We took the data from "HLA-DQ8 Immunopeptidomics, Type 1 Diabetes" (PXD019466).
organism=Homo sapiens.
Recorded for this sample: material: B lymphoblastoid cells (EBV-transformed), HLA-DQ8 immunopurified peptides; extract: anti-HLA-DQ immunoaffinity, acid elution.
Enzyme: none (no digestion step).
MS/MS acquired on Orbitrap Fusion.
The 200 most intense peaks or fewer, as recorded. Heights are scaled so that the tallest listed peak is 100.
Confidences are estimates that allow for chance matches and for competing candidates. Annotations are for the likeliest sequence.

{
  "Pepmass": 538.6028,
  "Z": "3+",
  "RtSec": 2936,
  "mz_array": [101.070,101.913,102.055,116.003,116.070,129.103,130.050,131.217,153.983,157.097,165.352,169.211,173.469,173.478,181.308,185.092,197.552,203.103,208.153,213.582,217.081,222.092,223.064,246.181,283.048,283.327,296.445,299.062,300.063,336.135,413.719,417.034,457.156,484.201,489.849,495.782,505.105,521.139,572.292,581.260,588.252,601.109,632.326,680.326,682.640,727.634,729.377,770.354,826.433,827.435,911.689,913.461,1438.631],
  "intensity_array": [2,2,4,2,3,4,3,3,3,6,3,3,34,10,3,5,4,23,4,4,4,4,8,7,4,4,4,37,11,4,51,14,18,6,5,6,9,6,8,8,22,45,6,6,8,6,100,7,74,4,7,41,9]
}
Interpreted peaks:
m/z 101.070: imm. Q
m/z 102.055: a1
m/z 129.103: y1-H2O
m/z 157.097: SP-CO internal
m/z 185.092: SP internal
m/z 217.081: TD internal
m/z 246.181: y2
m/z 413.719: y7++
m/z 457.156: b4-H2O
m/z 484.201: PQEE internal
m/z 581.260: PPQEE internal
m/z 588.252: b5
m/z 632.326: y5
m/z 680.326: PPQEEV internal
m/z 729.377: y6
m/z 770.354: b7-H2O
m/z 826.433: y7
m/z 827.435: y7 M+1
m/z 913.461: y8
Best match: EETDLISPPQEEVK
Estimated confidence: 90%
Mods: none
Monoisotopic mass: 1612.7832 Da
Mass error: +2.1 ppm
Matched intensity: 55%
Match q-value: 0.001
Source protein: Trans-Golgi network integral membrane protein 2 (TGOLN2, O43493)
Measured neutral mass: 1612.787 Da
Order not shown by the fragments: E1-L5, Q10-E12, V13-K14